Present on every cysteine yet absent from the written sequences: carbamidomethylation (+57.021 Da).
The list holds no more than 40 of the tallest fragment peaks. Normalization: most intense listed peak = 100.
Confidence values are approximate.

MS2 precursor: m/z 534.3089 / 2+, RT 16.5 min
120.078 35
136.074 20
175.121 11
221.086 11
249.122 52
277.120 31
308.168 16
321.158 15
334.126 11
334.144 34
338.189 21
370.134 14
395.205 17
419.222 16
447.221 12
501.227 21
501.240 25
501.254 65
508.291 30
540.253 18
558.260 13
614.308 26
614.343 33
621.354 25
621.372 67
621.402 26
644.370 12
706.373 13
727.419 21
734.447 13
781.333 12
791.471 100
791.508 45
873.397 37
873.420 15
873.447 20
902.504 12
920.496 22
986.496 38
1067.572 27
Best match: FEGILGLYR
Confidence: highly likely
Formula: C51H78N12O13
Theoretical neutral mass: 1066.5811 Da
Mass error: +20.7 ppm
Explained intensity: 43%
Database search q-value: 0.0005
Source protein: Calcium-binding mitochondrial carrier protein Aralar1 (A0A0K0ETK8)
Location: 444-452
Organism: Strongyloides stercoralis
Observed mass: 1066.603 Da
Order not shown by the fragments: F1-E2, G6-L7
Labelled peaks:
y1: 175.12
y2: 338.19
y4: 508.29
y5: 621.37
y6: 734.45
y7: 791.47
b2: 277.12
b3: 334.14
b4: 447.22
y2-NH3: 321.16
y8-H2O: 902.50
a2: 249.12
imm(F): 120.08
imm(Y): 136.07

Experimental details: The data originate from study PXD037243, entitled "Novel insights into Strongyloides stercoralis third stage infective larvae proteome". Taxonomy: Strongyloides stercoralis. 10,000 iL3 lysed in RapiGest/TEAB with sonication; reduced (TCEP), alkylated (iodoacetamide), trypsin-digested, C18 cleanup. Micro-LC (Halo C18) and nano-LC (PepMap C18) with TripleTOF 5600+ DDA; searched with ProteinPilot/Mascot against S. stercoralis UniProt. Experimental condition: material: infective third-stage larvae (iL3); time: 3 days agar plate culture; extract: RapiGest SF in TEAB lysate, tryptic digest. The peptides result from digestion with trypsin. Analysis was carried out on TripleTOF 5600.